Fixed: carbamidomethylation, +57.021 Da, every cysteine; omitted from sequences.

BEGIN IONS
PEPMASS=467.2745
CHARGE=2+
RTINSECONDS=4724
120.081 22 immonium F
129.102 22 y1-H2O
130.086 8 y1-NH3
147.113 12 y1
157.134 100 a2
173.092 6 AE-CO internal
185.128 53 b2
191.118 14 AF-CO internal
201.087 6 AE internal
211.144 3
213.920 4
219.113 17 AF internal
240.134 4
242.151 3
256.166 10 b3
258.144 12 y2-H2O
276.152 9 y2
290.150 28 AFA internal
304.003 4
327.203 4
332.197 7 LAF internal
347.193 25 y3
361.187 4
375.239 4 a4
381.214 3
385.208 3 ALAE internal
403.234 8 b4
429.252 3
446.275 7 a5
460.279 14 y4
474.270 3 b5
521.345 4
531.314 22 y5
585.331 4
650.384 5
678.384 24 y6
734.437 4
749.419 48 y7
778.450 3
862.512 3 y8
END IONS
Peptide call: ALAFALAEK
Estimated confidence: confident
Modified residues: none | Calculated monoisotopic mass: 932.5331 Da | Mass error: +1.4 ppm | Explained intensity: 90% | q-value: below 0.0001 | Protein match: Glycerol-3-phosphate dehydrogenase [NAD(P)+] (gpsA, A0AAI8QHT1) | Organism: Helicobacter cinaedi

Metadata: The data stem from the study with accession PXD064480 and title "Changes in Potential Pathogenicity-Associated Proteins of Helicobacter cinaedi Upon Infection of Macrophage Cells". Sample species: Helicobacter cinaedi CCUG 18818 = ATCC BAA-847. The sample: strain: ATCC BAA-847. Protein cleavage by trypsin. The instrument used was Q Exactive HF.